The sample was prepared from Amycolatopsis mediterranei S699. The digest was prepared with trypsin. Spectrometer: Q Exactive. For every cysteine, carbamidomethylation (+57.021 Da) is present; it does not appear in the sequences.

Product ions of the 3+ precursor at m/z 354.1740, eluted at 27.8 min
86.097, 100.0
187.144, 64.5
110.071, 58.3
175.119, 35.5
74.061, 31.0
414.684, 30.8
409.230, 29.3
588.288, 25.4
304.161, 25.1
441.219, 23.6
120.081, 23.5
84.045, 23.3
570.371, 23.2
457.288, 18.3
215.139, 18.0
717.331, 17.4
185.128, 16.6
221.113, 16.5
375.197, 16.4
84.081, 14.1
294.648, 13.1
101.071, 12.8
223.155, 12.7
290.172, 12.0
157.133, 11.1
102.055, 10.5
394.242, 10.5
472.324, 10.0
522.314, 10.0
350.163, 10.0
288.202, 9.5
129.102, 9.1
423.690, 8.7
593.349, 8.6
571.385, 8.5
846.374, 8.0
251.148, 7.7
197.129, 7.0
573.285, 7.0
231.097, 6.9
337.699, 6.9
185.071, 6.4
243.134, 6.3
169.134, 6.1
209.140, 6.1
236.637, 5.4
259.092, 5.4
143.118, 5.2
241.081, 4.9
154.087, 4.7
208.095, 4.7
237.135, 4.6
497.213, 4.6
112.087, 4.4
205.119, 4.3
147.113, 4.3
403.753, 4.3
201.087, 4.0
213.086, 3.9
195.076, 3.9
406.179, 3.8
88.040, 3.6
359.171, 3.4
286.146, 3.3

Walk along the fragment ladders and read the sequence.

Precursor m/z 354.1740 at 3+ works out to 1059.500 Da neutral mass.

With water plus a proton (19.018) as the starting point, the y ladder from the C-terminus reads:
y1 175.119: +156.101 = R
y2 304.161: +129.042 = E
y3 441.219: +137.058 = H
y4 588.288: +147.069 = F
y5 717.331: +129.043 = E
y6 846.374: +129.043 = E
Last y ion to whole peptide (MH+): 214.13 = a gap consistent with L/I + T

What the steps support is {214.13}EEFHER; they leave the rest open.

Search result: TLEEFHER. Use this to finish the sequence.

214.13 Da is TL, whose residues add up to 214.132.
The peptide's calculated mass is 1059.499 Da.

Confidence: firm, 99%
Peak identities:
74.061 a1
84.045 E-H2O immonium
86.097 L/I immonium
102.055 E immonium
110.071 H immonium
112.087 R-NH3 immonium
120.081 F immonium
175.119 y1
187.144 a2
197.129 b2-H2O
215.139 b2
221.113 y3++
231.097 int EE-CO
241.081 int EE-H2O
243.134 int LE
259.092 int EE
294.648 y4++
304.161 y2
350.163 y5-H2O++
359.171 y5++
414.684 y6-H2O++
423.690 y6++
441.219 y3
588.288 y4
717.331 y5
846.374 y6